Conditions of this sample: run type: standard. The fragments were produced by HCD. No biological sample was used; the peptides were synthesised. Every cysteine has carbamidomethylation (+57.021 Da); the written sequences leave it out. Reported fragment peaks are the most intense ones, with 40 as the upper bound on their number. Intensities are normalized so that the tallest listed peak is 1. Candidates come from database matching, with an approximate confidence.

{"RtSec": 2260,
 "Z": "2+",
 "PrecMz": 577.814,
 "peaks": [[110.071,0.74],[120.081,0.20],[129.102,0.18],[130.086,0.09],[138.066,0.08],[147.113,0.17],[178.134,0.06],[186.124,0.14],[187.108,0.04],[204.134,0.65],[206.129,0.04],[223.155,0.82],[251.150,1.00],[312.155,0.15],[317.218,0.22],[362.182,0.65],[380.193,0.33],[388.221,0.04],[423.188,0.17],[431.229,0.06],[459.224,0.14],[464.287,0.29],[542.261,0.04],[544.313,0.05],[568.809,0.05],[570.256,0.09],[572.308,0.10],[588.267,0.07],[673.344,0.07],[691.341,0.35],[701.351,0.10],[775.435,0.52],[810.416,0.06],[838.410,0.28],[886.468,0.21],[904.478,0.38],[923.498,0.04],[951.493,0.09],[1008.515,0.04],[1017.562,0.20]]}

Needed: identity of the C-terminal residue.
Lysine, K.

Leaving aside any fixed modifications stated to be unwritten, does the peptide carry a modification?
Nope.

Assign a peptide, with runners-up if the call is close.
HLEPVDFLGK
Confidence: confident

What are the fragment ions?
147.113 = y1 | 204.134 = y2 | 317.218 = y3 | 464.287 = y4 | 775.435 = y7 | 388.221 = y7(2+) | 904.478 = y8 | 1017.562 = y9 | 251.150 = b2 | 380.193 = b3 | 691.341 = b6 | 838.410 = b7 | 951.493 = b8 | 1008.515 = b9 | 129.102 = y1-H2O | 130.086 = y1-NH3 | 186.124 = y2-H2O | 187.108 = y2-NH3 | 886.468 = y8-H2O | 362.182 = b3-H2O | 223.155 = a2 | 810.416 = a7 | 923.498 = a8 | 568.809 = p-H2O(2+) | 312.155 = internal-PVD | 459.224 = internal-PVDF | 572.308 = internal-PVDFL | 110.071 = H immonium | 120.081 = F immonium